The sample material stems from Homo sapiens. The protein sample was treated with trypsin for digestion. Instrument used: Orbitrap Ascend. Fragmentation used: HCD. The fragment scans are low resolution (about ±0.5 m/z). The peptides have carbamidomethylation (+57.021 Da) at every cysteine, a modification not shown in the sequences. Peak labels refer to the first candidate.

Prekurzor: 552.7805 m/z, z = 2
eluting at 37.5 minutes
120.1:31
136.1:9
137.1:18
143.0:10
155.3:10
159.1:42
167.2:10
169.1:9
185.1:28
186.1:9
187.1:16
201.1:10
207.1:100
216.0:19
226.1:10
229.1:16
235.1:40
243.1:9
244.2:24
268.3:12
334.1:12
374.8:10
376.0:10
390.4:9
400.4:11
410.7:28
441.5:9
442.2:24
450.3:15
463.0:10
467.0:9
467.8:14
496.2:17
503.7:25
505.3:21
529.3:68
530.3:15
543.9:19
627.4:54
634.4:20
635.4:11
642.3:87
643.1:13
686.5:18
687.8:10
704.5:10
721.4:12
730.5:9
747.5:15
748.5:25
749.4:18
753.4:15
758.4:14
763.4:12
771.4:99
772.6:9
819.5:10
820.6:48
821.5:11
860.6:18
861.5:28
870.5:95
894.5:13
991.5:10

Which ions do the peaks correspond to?
120.1	imm(F)
185.1	y1
207.1	a2
235.1	b2
334.1	b3
442.2	y4
529.3	y5
530.3	y5 isotope
543.9	p-H2O++
642.3	y6
753.4	y7-H2O
763.4	a8
771.4	y7
870.5	y8

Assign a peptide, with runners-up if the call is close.
SFVELSGAER(+10)
Chance of being right: 99%
Lower-ranked matches: none

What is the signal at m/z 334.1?
m/z 334.1 is assigned as b3, that is, the first 3 residues (SFV), charge 1+.